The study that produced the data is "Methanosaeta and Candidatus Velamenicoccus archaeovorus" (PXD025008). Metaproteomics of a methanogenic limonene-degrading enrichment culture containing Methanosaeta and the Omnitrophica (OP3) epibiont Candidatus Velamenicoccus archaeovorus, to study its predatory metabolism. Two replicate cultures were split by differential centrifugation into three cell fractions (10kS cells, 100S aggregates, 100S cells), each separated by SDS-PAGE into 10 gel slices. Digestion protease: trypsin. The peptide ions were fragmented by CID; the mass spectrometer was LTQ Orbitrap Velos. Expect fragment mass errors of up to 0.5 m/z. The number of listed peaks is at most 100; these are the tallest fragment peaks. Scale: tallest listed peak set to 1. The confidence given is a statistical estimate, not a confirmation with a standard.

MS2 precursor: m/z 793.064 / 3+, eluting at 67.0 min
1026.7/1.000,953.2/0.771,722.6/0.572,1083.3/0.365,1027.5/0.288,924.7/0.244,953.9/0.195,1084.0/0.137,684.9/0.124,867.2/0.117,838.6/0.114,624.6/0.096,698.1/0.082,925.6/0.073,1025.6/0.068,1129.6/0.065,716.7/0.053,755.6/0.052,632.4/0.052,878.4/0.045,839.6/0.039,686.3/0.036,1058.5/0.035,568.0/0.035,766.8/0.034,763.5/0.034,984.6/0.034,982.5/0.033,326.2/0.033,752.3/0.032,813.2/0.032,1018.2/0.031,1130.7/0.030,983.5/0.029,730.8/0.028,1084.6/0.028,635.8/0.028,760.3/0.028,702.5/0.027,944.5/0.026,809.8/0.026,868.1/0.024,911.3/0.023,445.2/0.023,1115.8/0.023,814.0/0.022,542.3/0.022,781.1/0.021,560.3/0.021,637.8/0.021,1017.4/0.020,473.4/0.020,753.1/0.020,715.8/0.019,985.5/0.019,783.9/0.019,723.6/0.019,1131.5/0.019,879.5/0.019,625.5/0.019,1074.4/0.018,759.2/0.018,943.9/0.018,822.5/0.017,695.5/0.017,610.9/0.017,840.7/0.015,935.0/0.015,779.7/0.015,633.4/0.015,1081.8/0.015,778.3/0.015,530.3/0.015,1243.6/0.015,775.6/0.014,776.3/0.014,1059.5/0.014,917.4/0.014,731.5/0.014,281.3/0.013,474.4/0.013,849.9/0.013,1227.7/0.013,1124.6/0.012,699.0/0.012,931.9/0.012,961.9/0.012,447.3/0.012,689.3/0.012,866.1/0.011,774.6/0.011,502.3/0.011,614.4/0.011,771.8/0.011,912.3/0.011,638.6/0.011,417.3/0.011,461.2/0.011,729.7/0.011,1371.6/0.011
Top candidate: VLIFGN[+0.9840]GGSAADSQHFATELVSR (confidence 95%)
Mods: deamidation on N6
Matched intensity: 57%
Bond coverage: 10 of 22
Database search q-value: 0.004
Order not fixed by the main ion series: V1-L2, S9-A10, A11-D12, S13-V21, S22-R23
Peak assignments: 326.2 is b3+, 473.4 is b4+, 637.8 is y11++, 684.9 is y20+++, 702.5 is b7+, 722.6 is y21+++, 730.8 is y13++, 809.8 is y15++, 838.6 is y16++, 867.2 is y17++, 924.7 is y18++, 953.2 is y19++, 1026.7 is y20++, 1058.5 is b21++, 1083.3 is y21++